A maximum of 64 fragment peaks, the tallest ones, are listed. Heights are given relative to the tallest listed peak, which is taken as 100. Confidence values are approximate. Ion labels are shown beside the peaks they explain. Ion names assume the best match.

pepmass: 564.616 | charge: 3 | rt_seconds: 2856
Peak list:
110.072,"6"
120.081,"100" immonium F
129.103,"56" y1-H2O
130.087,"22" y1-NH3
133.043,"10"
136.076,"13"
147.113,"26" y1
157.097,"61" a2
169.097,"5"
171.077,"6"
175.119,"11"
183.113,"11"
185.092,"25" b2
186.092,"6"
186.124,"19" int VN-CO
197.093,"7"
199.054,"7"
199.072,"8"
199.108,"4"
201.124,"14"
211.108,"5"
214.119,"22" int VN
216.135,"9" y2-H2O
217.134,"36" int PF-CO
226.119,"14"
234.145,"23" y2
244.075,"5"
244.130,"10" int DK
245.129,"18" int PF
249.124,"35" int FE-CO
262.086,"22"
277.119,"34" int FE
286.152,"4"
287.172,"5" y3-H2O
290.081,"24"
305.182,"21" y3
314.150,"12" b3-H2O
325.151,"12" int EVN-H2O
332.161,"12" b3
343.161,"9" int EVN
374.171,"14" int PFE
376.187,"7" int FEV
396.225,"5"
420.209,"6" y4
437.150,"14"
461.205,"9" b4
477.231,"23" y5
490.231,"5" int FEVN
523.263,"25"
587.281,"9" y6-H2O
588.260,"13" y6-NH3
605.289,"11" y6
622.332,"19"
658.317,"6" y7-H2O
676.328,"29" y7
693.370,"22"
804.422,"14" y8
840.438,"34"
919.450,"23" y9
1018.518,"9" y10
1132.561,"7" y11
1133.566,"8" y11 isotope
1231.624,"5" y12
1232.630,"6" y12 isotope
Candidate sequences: {"SPFEVNVDKAQGDASK": 0.99}
Molecular formula: C72H114N20O27; Bond coverage: 14 of 15; Species: Mus musculus; Observed mass: 1690.826 Da
Another precursor seems to contribute: C(+57.02)EFAVGYQR (2+), giving y1 175.119, b2 290.081, b3 437.150, y4 523.263, y5 622.332, y6 693.370, y7 840.438

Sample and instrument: The sample material stems from Mus musculus. Sample details: strain: C57BL/6J; material: isolated lung alveolar type 2 cells; genotype: wild type (WT/CreERT). For digestion, trypsin was used. Fragment spectra were generated by HCD and measured on Q Exactive HF.